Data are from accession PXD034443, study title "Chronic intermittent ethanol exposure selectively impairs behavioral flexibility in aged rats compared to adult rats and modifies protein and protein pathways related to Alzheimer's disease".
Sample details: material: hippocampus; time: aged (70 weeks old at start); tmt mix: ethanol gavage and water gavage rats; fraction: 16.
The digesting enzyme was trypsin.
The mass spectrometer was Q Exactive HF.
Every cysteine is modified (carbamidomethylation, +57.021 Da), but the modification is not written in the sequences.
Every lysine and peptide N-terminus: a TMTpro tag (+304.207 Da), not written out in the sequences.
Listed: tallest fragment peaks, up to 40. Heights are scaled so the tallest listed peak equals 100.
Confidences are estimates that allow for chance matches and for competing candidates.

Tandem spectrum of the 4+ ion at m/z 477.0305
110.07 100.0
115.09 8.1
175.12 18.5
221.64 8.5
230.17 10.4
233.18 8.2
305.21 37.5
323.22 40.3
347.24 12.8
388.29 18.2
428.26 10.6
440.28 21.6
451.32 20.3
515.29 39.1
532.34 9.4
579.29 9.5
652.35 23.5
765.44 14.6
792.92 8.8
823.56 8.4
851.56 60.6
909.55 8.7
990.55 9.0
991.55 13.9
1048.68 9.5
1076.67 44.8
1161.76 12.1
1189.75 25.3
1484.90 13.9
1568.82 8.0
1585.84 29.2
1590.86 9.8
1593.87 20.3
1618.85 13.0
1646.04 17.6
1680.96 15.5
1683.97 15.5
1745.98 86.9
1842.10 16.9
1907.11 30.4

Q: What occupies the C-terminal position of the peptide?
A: Arginine, R.

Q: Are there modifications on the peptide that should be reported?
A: Yes, it has oxidation on M8.

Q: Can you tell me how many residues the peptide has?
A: The peptide has 11 residues.

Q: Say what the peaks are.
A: 175.12: y(1), 579.29: y(5), 851.56: b(2), 1076.67: b(4), 1189.75: b(5), 428.26: y(4)-CH4SO, 515.29: y(5)-CH4SO, 652.35: y(6)-CH4SO, 765.44: y(7)-CH4SO, 990.55: y(9)-CH4SO, 823.56: a(2), 1048.68: a(4), 1161.76: a(5), 110.07: H immonium, 305.21: whole tag

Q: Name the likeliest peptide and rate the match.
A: NKPQLHSM[Oxidation]VAR (99%)